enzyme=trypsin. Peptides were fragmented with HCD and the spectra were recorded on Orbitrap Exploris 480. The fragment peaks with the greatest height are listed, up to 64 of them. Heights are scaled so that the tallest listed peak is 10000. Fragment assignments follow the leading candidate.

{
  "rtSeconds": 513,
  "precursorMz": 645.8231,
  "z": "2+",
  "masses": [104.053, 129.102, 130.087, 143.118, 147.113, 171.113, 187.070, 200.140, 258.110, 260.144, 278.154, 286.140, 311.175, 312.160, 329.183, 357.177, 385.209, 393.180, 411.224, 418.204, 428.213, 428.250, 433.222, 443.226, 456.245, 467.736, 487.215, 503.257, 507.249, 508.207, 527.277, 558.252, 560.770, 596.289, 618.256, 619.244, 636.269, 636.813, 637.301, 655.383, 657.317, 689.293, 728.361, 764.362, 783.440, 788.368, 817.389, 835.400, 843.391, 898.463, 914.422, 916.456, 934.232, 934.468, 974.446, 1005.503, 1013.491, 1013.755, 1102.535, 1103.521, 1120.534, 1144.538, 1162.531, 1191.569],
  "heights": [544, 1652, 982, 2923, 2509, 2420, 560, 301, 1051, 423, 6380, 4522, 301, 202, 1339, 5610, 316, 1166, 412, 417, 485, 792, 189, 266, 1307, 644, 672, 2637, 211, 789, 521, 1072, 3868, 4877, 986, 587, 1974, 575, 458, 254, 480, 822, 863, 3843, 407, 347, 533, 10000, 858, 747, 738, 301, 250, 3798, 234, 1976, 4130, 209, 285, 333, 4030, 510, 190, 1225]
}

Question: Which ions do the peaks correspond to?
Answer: y1 at 147.113, y2 at 278.154, y3 at 393.180, y4 at 508.207, y5 at 636.269, y6 at 764.362, y7 at 835.400, y7++ at 418.204, y8 at 934.468, y8++ at 467.736, y9 at 1005.503, y9++ at 503.257, y10 at 1120.534, y10++ at 560.770, y11 at 1191.569, y11++ at 596.289, b2 at 171.113, b3 at 286.140, b4 at 357.177, b5 at 456.245, b7 at 655.383, b8 at 783.440, b9 at 898.463, b10 at 1013.491, b10++ at 507.249, b11 at 1144.538, y1-H2O at 129.102, y1-NH3 at 130.087, y2-H2O at 260.144, y5-H2O at 618.256, y5-NH3 at 619.244, y7-H2O at 817.389, y8-H2O at 916.456, a2 at 143.118, a4 at 329.183, a5 at 428.250, parent-H2O++ at 636.813, internal-AD at 187.070, internal-AK at 200.140, internal-ADA at 258.110, internal-AKQD at 443.226, internal-KQDD at 487.215, imm M at 104.053

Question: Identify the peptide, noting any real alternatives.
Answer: VADAVAKQDDMK
Confidence: 99%